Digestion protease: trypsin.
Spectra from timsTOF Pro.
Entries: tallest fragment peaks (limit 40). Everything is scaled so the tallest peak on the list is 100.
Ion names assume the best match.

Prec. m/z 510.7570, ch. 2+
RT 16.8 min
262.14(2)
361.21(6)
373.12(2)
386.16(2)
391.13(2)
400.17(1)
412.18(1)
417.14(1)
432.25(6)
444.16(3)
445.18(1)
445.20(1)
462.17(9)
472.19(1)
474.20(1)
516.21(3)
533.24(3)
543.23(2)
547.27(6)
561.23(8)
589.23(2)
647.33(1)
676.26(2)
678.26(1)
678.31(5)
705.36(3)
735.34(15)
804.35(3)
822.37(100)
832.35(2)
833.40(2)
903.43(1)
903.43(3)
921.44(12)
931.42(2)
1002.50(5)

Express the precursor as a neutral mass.
1019.499 Da, obtained as 2 × (m/z − 1.00728).

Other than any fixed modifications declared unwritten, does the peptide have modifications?
No, nothing to report.

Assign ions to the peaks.
262.14 y2+ | 361.21 y3+ | 391.13 internal SGMD | 432.25 y4+ | 547.27 y5+ | 678.31 y6+ | 735.34 y7+ | 804.35 y8-H2O+ | 822.37 y8+ | 903.43 y9-H2O+ | 921.44 y9+

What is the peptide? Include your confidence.
VVSGMDAVDK 0.99

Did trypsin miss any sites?
No.

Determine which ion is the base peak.
Peak m/z 822.37 -> y8+: the last 8 residues (SGMDAVDK), charge 1+.